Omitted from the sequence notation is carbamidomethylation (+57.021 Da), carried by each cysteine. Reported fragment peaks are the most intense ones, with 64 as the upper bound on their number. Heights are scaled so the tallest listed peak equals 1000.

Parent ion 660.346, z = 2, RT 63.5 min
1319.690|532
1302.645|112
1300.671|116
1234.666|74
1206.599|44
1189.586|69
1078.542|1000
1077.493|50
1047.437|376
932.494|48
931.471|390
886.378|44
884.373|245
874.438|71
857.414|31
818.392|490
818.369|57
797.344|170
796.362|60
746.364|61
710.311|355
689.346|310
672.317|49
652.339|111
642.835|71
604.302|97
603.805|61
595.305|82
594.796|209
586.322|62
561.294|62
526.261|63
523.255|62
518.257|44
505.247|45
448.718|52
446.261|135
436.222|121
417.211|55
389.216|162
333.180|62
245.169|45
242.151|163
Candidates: {"LQFLEQDIEGK": "99%"}
Intensity explained: 59% | Bond coverage: 8 of 10 | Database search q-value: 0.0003 | Order not shown by the fragments: E9-K11
Interpreted peaks:
y3: 333.180
y4: 446.261
y5: 561.294
y6: 689.346
y7: 818.392
y8: 931.471
y9: 1078.542
y10: 1206.599
y10(2+): 603.805
b2: 242.151
b3: 389.216
b7: 874.438
y6-NH3: 672.317
y10-NH3: 1189.586
y10-H2O(2+): 594.796
b7-NH3: 857.414
parent: 1319.690

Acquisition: Septimatrevirus and Pbunavirus phages were isolated and characterized for host range against carbapenem-resistant Pseudomonas aeruginosa, cytotoxicity and cocktail stability. Proteomics was used to characterize a purified phage preparation (virion proteins); a single run is deposited. Peptides were generated by digestion with trypsin. Instrument used: timsTOF HT.